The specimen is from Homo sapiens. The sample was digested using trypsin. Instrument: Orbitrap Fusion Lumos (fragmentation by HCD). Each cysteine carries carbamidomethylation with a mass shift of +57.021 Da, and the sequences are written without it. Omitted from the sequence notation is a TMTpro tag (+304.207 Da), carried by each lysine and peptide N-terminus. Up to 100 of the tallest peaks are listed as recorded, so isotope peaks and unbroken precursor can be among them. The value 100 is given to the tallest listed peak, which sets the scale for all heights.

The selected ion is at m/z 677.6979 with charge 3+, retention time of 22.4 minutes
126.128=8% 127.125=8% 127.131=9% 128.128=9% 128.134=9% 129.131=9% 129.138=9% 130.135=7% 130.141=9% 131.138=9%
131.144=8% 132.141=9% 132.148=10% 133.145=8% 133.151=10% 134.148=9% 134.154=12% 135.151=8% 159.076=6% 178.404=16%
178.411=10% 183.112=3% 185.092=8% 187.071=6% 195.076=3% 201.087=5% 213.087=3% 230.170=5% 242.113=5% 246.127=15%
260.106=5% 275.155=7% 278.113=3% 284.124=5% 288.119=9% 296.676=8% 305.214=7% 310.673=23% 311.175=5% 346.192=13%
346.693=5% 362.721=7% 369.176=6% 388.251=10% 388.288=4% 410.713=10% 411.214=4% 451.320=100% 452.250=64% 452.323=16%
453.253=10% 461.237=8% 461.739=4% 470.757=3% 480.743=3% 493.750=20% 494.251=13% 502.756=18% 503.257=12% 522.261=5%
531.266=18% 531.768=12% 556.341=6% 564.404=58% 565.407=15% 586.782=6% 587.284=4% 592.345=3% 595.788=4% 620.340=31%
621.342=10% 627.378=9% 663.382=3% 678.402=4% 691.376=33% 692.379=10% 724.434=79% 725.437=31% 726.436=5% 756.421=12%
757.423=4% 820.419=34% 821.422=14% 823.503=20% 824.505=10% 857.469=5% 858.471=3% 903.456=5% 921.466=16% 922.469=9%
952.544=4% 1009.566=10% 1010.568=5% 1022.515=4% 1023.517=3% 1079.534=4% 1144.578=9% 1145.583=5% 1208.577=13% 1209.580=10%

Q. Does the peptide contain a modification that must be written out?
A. Yep: oxidation on M1.

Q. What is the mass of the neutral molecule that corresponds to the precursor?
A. 2030.072 Da, obtained as 3 × (m/z − 1.00728).

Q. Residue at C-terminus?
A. It is lysine (K).

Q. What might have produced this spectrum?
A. M[+15.9949]PAAETTGEVCLK - firm, 99%

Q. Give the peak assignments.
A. reporter (126.128); reporter (127.125); reporter (127.131); reporter (128.128); reporter (128.134); reporter (129.131); reporter (129.138); reporter (130.135); reporter (130.141); reporter (131.138); reporter (131.144); reporter (132.141); reporter (132.148); reporter (133.145); reporter (133.151); reporter (134.148); reporter (134.154); reporter (135.151); int TG (159.076); int GE (187.071); int AE (201.087); int VC (260.106); int TGE (288.119); tag ion (305.214); y_3^2 (362.721); int PAAE (369.176); y_1 (451.320); b_1 (452.250); y_1 13C (452.323); b_1 13C (453.253); b_3-CH4SO (556.341); y_2 (564.404); y_2 13C (565.407); a_3 (592.345); b_3 (620.340); b_3 13C (621.342); b_4-CH4SO (627.378); a_4 (663.382); b_4 (691.376); b_4 13C (692.379); y_3 (724.434); y_3 13C (725.437); y_3 13C2 (726.436); b_5-CH4SO (756.421); b_5-CH4SO 13C (757.423); b_5 (820.419); b_5 13C (821.422); y_4 (823.503); y_4 13C (824.505); b_6-CH4SO (857.469); b_6-CH4SO 13C (858.471); b_6-H2O (903.456); b_6 (921.466); b_6 13C (922.469); y_5 (952.544); y_6 (1009.566); y_6 13C (1010.568); b_7 (1022.515); b_7 13C (1023.517); b_8 (1079.534); b_9-CH4SO (1144.578); b_9-CH4SO 13C (1145.583); b_9 (1208.577); b_9 13C (1209.580)

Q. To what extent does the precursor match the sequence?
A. The m/z calculates to 677.6964, so the error is +2.2 ppm.

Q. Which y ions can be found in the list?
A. y1, y2, y3, y4, y5 and y6.